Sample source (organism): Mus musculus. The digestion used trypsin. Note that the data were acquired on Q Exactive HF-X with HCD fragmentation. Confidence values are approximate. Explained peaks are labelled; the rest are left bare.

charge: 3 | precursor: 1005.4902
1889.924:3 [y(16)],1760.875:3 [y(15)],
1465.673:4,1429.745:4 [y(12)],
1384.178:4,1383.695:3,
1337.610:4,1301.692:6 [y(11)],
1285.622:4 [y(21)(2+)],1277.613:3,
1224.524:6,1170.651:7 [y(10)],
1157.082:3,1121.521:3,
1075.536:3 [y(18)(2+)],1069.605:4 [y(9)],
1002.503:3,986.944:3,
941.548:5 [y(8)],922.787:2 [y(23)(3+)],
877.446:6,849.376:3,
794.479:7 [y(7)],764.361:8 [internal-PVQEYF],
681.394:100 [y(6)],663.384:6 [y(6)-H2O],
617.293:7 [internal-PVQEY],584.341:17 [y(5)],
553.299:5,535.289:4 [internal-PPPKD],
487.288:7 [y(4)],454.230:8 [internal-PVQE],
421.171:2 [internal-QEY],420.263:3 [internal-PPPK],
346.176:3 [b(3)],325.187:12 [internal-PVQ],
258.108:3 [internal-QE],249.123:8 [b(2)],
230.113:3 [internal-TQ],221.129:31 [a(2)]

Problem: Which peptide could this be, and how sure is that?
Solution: TFPVQEYFLEDCIQMTQFIPPPKDK (very high)